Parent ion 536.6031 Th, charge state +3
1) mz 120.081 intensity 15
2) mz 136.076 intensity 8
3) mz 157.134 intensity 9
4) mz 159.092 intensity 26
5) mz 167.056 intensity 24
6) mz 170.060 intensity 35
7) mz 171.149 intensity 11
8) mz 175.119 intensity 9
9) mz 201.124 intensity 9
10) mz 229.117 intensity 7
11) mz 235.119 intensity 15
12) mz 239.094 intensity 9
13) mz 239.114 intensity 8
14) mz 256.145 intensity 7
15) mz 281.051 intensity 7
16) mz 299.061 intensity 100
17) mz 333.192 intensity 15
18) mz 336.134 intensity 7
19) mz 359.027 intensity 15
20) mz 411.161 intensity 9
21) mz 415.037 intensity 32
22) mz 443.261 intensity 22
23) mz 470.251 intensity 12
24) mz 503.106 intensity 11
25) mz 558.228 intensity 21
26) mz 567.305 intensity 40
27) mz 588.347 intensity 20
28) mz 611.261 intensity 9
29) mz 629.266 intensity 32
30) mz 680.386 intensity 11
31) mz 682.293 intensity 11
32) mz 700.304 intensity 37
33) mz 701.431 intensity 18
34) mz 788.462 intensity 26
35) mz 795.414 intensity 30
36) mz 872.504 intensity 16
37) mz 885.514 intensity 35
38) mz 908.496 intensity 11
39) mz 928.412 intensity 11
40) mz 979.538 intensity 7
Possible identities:
* HTGDFAAIDLPHWK [0.99]
Mods: none
Chemical formula: C75H106N20O20
Calculated monoisotopic mass: 1606.7892 Da
Share of listed intensity explained: 44%
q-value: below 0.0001
Protein: Homogentisate 1,2-dioxygenase (Pden_0913, A1B0I0)
Species: Paracoccus denitrificans
Precursor neutral mass: 1606.787 Da
Residues whose order the peaks leave open: H1-T2, G3-D4, W13-K14
Matched peaks: 333.192 is y2; 470.251 is y3; 567.305 is y4; 680.386 is y5; 795.414 is y6; 908.496 is y7; 979.538 is y8; 239.114 is b2; 411.161 is b4; 558.228 is b5; 629.266 is b6; 700.304 is b7; 928.412 is b9; 611.261 is b6-H2O; 682.293 is b7-H2O; 201.124 is int. ID-CO; 229.117 is int. ID; 235.119 is int. PH; 120.081 is Imm-F; 159.092 is Imm-W

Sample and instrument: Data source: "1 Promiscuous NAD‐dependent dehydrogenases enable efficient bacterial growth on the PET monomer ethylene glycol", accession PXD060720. Sample source (organism): Paracoccus denitrificans SD1. Sample conditions: material: cells. The proteins had been digested by trypsin. Which instrument and fragmentation? Orbitrap Exploris 480 and HCD.